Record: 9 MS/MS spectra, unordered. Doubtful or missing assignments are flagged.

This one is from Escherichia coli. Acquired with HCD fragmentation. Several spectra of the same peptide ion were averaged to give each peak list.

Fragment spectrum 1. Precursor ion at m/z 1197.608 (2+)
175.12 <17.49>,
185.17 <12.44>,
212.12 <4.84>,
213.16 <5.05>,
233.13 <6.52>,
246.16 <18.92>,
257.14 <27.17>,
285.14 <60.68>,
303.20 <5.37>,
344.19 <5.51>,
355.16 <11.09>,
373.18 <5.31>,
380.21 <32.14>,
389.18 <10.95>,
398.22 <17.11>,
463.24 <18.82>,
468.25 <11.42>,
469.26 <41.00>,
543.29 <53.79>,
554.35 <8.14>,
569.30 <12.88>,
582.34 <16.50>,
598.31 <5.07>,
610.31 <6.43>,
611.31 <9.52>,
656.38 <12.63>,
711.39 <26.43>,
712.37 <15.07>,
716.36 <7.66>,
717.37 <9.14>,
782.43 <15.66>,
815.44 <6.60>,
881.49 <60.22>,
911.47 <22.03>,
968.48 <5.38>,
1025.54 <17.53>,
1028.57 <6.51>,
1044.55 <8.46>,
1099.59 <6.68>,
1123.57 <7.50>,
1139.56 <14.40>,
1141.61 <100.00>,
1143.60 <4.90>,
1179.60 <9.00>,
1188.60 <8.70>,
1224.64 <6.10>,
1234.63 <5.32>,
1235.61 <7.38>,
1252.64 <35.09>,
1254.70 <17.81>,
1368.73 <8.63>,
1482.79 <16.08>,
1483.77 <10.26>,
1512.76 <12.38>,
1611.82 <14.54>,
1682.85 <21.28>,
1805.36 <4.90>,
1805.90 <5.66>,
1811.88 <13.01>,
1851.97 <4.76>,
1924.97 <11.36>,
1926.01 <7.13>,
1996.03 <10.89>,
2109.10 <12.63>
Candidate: HFLALEAEN(deam)NLPYPQLPAEAR, low or HFLALEAENN(deam)LPYPQLPAEAR, low
Fragment matches under the best match:
  1141.61 y10
  285.14 b2
  881.49 y8
  543.29 y5
  469.26 b4
  380.21 b3-H2O
  257.14 a2
  711.39 b6
  911.47 b8
  246.16 y2
  1254.70 y11
  175.12 y1
  398.22 b3
  582.34 b5
  782.43 b7
  656.38 y6
  389.18 internal YPQ
  1483.77 y13
  1368.73 y12
  1044.55 y9
  554.35 a5
  1235.61 b11-H2O

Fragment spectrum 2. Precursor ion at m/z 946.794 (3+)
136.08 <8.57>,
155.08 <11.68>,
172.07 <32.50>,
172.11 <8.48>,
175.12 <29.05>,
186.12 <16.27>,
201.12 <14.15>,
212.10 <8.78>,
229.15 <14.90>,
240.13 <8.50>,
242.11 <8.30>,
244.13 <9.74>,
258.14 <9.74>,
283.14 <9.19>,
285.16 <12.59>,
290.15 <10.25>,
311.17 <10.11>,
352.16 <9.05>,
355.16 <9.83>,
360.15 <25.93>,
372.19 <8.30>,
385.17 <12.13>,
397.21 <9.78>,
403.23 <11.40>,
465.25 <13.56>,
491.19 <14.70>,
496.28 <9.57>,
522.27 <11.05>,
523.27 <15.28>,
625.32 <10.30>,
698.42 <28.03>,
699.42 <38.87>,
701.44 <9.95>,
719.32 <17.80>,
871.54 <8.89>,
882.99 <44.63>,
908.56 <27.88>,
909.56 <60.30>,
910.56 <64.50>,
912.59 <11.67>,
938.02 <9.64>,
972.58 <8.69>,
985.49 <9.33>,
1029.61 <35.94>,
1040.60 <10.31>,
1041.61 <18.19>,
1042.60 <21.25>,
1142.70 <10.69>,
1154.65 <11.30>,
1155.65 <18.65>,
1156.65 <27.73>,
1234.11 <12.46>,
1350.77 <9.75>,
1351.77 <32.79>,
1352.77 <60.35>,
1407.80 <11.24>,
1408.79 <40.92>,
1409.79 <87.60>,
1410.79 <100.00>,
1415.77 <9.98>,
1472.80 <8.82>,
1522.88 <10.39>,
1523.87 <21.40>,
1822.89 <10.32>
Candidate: GNISPSAELFYEDLDEADN(deam)IEVIRK, fairly high
Matched intensity: 10% | Residues whose order the peaks leave open: G1-N2, P5-L9, Y11-D13, L14-K25
Fragment matches:
  172.07 b2
  285.16 b3
  1234.11 y21++
  1822.89 y15
  1040.60 y9-H2O
  1415.77 y12
  355.16 b4-NH3
  985.49 y16++
  136.08 Imm-Y
  372.19 b4

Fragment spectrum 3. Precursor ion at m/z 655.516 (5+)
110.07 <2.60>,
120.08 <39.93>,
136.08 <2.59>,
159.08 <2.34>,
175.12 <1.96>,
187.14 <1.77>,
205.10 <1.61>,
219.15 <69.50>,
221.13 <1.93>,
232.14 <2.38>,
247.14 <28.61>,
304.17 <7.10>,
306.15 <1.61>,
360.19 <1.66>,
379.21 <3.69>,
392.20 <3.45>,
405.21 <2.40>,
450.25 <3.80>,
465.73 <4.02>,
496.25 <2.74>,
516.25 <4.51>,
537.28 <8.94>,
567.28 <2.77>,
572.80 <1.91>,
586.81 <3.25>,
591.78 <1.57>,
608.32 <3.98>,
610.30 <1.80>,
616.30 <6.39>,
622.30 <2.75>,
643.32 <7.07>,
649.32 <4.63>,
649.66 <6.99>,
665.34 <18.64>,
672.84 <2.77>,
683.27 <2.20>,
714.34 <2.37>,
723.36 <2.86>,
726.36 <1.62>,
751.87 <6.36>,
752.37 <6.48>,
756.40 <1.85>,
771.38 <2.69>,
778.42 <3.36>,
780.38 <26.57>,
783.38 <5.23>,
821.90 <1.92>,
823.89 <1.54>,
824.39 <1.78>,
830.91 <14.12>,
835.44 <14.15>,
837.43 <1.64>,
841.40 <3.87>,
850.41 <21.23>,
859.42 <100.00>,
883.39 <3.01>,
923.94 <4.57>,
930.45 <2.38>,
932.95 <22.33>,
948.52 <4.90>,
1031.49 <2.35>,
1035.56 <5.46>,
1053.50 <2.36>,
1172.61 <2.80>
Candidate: HTGSLFLTYDIHNM(ox)PGNNTLTFGGGGHGVSR, fairly high
Matched intensity: 16% | Residues whose order the peaks leave open: H1-L5, T8-M14, P15-T19, G24-S30
Fragment matches:
  120.08 Imm-F
  643.32 b6
  783.38 y9
  516.25 y11++
  465.73 y10++
  392.20 y9++
  496.25 b5
  110.07 Imm-H
  136.08 Imm-Y
  930.45 y10
  1031.49 y11
  175.12 y1
  572.80 y12++
  756.40 b7
  824.39 b14++ M+1
  726.36 y8
  823.89 b14++

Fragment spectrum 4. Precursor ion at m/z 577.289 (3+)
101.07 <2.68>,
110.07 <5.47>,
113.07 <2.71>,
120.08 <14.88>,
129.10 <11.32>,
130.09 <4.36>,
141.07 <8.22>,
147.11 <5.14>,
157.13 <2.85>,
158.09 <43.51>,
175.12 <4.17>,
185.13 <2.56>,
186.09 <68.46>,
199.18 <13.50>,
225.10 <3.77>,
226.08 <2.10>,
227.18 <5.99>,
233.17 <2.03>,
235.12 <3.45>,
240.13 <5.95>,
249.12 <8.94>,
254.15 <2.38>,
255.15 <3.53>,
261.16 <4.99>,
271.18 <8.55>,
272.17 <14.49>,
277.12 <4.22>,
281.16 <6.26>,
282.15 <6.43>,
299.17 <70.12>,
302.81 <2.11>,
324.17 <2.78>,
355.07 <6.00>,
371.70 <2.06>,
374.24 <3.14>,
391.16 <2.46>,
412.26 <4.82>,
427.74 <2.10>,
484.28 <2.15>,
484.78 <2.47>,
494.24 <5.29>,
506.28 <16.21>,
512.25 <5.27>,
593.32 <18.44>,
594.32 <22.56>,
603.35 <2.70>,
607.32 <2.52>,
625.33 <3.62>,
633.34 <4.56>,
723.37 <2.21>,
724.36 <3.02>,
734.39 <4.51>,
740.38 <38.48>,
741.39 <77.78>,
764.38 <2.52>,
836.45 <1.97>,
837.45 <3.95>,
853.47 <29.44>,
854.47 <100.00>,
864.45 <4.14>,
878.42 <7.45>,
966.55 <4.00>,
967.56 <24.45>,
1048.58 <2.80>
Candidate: HSVSTLNQEMTQLNK, fairly high
Matched intensity: 9% | Residues whose order the peaks leave open: H1-S2, S4-T5, N7-E9, T11-Q12
Fragment matches:
  129.10 y1-H2O
  110.07 Imm-H
  494.24 b5-H2O
  512.25 b5
  147.11 y1
  261.16 y2
  734.39 y6
  130.09 y1-NH3
  225.10 b2
  625.33 b6
  374.24 y3
  324.17 b3
  603.35 y5
  101.07 Imm-Q
  607.32 b6-H2O
  484.28 y4-H2O

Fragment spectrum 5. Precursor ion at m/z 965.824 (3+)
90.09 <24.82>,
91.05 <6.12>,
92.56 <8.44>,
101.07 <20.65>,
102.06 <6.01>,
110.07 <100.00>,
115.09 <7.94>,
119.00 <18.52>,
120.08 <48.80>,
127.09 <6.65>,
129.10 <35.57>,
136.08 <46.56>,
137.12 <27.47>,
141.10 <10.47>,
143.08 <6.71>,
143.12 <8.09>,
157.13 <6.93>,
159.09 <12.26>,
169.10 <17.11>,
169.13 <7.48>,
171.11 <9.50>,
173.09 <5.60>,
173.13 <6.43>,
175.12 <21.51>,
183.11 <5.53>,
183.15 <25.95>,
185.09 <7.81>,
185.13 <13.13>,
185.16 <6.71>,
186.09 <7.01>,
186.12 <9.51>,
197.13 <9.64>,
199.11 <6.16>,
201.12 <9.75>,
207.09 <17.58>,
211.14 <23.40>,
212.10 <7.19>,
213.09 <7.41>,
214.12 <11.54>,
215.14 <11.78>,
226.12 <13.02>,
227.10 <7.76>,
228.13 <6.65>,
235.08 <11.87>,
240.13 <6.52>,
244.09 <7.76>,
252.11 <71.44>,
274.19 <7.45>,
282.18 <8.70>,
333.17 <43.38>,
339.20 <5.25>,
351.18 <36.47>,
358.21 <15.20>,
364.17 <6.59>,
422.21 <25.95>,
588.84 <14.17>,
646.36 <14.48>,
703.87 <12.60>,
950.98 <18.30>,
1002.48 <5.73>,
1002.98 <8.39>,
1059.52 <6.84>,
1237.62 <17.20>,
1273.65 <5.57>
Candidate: HNVAPIFICPPNADDDLLRQIASYGR, fairly high
Matched intensity: 68% | Residues whose order the peaks leave open: H1-N2, P5-I8, P10-D14, L17-G25
Fragment matches:
  110.07 Imm-H
  252.11 b2
  120.08 Imm-F
  136.08 Imm-Y
  333.17 b3-H2O
  351.18 b3
  183.15 internal PI-CO
  422.21 b4
  211.14 internal PI
  175.12 y1
  101.07 Imm-Q
  950.98 y17++
  1237.62 y22++
  169.10 internal AP
  358.21 internal PIF
  646.36 y11++
  588.84 y10++
  185.13 internal IA
  703.87 y12++
  235.08 b2-NH3
  214.12 internal NV
  141.10 internal AP-CO
  186.12 internal NV-CO
  171.11 internal VA
  282.18 internal API
  1002.98 y18++ M+1
  143.12 internal VA-CO
  212.10 internal PN
  186.09 internal NA
  157.13 internal IA-CO
  364.17 internal FIC
  1002.48 y18++

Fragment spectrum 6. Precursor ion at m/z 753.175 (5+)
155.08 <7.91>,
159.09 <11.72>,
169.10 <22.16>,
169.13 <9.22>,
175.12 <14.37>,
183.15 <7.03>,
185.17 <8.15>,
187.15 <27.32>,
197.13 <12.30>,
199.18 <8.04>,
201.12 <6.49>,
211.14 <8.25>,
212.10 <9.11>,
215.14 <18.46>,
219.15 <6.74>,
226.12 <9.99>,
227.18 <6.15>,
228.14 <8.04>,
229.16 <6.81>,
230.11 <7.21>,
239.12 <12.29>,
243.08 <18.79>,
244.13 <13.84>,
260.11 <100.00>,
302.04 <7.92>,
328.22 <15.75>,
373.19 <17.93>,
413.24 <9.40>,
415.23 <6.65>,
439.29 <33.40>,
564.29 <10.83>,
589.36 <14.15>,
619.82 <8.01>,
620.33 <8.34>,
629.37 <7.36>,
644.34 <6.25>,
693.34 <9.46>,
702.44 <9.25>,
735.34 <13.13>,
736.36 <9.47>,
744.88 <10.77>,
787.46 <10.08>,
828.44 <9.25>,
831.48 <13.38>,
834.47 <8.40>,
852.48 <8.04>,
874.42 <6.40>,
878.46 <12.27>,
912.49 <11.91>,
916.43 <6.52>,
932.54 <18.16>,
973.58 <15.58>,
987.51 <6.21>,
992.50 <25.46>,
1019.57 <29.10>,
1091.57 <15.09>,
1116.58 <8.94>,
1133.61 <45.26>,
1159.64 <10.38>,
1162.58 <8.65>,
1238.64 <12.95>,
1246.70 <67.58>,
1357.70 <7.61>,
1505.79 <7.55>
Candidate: HTAIDGGTFQNEITDRNVMGVPAVFVNGKEFGQGR, fairly high
Matched intensity: 17% | Residues whose order the peaks leave open: H1-T2, A3-V21, P22-V24, G28-K29, F31-G34
Fragment matches:
  992.50 y9
  1091.57 y10
  175.12 y1
  735.34 b8-H2O
  1238.64 y11
  239.12 b2
  878.46 y8
  564.29 y5
  744.88 y14-NH3++
  693.34 y6
  620.33 y11++ M+1
  619.82 y11++
  1505.79 y14

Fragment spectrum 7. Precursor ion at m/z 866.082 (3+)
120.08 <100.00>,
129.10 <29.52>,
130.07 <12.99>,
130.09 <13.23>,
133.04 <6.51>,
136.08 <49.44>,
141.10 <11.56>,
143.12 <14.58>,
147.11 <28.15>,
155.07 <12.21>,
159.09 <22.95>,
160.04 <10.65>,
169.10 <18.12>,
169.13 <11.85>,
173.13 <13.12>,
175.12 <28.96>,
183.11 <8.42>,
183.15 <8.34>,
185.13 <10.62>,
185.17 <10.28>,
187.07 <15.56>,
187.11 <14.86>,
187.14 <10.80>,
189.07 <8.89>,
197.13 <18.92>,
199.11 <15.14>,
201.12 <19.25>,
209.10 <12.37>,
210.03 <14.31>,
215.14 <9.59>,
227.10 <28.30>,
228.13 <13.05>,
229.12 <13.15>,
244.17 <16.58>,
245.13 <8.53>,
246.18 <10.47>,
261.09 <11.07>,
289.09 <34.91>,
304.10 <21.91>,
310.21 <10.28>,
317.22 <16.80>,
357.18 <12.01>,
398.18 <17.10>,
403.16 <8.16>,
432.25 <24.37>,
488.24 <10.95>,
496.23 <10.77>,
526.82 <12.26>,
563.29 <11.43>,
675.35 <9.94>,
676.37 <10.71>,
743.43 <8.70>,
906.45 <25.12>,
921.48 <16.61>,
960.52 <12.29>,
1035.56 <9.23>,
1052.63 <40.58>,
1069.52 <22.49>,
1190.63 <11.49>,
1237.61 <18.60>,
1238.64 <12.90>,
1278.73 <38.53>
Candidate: GMDVLEFGGIEPNPAYETLMN(deam)AVK, high
Matched intensity: 39% | Residues whose order the peaks leave open: G1-M2, L5-N13, P14-A15, E17-T18
Fragment matches:
  120.08 Imm-F
  136.08 Imm-Y
  129.10 y1-H2O
  147.11 y1
  906.45 y8
  432.25 y4
  1069.52 y9
  304.10 b3
  1237.61 y11
  317.22 y3
  130.09 y1-NH3
  228.13 internal GGI
  357.18 internal GGIE
  563.29 y5
  676.37 y6
  246.18 y2
  189.07 b2
  403.16 b4

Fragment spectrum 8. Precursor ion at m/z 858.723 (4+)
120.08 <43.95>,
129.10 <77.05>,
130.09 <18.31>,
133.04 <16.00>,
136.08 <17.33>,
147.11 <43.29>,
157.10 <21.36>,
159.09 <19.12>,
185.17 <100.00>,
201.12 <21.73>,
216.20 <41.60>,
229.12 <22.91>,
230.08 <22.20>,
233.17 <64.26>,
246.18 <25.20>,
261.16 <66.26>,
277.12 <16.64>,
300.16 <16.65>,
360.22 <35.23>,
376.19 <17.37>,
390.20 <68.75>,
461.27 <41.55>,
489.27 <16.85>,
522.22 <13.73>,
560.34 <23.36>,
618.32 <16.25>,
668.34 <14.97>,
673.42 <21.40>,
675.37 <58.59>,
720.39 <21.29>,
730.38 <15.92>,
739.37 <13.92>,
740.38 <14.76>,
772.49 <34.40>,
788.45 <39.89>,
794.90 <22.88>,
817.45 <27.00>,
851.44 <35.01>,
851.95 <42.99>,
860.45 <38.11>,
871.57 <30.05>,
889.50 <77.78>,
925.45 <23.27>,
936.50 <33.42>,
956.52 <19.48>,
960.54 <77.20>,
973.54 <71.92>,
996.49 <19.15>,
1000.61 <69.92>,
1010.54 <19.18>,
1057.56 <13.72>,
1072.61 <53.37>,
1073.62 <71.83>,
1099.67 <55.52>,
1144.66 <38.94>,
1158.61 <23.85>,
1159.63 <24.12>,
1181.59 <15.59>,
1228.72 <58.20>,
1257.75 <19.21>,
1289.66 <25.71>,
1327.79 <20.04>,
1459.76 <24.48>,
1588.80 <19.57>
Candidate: GVSYDKPIIVSC(cam)GSGVTAAVVLLALATLDVTN(deam)VK, low
Fragment matches:
  129.10 a2
  973.54 b9
  1072.61 b10
  147.11 y1
  860.45 b8
  246.18 y2
  1159.63 b11
  157.10 b2
  130.09 y1-NH3
  136.08 Imm-Y
  133.04 Imm-C(cam)
  522.22 b5

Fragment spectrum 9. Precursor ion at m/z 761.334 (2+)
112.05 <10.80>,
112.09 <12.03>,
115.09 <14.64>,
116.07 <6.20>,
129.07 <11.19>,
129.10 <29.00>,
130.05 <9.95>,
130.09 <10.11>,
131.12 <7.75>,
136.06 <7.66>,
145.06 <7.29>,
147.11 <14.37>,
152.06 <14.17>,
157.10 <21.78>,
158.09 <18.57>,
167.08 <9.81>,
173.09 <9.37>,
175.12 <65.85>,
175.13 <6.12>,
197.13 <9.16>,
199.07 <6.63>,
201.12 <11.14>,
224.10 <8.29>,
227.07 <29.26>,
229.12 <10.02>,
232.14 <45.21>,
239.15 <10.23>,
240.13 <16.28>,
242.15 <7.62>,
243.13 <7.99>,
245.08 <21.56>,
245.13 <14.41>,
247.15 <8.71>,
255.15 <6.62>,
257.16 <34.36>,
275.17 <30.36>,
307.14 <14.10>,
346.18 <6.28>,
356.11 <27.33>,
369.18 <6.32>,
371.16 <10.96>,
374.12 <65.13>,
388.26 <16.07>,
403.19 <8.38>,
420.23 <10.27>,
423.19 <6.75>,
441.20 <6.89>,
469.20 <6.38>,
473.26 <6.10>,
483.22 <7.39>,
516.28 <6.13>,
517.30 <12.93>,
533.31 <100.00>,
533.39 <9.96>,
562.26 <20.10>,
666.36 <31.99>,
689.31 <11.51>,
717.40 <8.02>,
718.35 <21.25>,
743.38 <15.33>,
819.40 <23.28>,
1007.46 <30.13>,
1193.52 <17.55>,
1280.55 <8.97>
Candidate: GSPSGEGMTGVTNN(deam)GR, fairly high or GSPSGEGMTGVTN(deam)NGR, very low
Matched intensity: 28% | Residues whose order the peaks leave open: G1-S2, G5-E6, G7-M8, G10-V11, T12-N14
Fragment matches under the best match:
  175.12 y1
  232.14 y2
  1007.46 y10
  819.40 y8
  718.35 y7
  562.26 y5
  158.09 y1-NH3
  1193.52 y12
  112.09 Imm-R-NH3
  689.31 y14++
  371.16 internal PSGE
  1280.55 y13
  224.10 b3-H2O
  145.06 b2